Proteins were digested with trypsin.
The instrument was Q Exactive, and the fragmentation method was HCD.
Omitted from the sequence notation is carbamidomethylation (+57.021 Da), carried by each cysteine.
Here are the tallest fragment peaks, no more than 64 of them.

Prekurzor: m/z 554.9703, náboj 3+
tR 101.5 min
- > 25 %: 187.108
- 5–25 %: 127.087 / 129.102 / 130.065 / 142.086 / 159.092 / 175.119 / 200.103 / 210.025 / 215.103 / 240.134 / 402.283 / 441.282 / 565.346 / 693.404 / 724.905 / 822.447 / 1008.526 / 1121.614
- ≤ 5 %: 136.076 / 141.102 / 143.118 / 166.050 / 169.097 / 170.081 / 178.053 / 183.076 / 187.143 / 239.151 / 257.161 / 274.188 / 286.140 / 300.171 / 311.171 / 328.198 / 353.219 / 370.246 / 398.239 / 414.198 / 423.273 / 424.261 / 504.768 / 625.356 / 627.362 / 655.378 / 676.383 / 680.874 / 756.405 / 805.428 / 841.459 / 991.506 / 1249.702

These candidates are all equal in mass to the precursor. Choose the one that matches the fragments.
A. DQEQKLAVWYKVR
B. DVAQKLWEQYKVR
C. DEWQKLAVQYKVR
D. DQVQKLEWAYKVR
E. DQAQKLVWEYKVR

Choice B (DVAQKLWEQYKVR). b and y ions matched: 4 for A, 17 for B, 5 for C, 5 for D and 5 for E.

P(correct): 0.99
Explained peaks: Y immonium 136.076, W immonium 159.092, y1+ 175.119, a2+ 187.108, internal AQ 200.103, b2+ 215.103, y2-NH3+ 257.161, y2+ 274.188, b3+ 286.140, internal LW 300.171, internal AQK 328.198, internal QKL 370.246, y3+ 402.283, b4+ 414.198, internal AQKL 441.282, y7++ 504.768, y4+ 565.346, y9++ 625.356, b6+ 655.378, y5-NH3+ 676.383, y10-NH3++ 680.874, y5+ 693.404, y11++ 724.905, y6-NH3+ 805.428, y6+ 822.447, b7+ 841.459, y7-NH3+ 991.506, y7+ 1008.526, y8+ 1121.614, y9+ 1249.702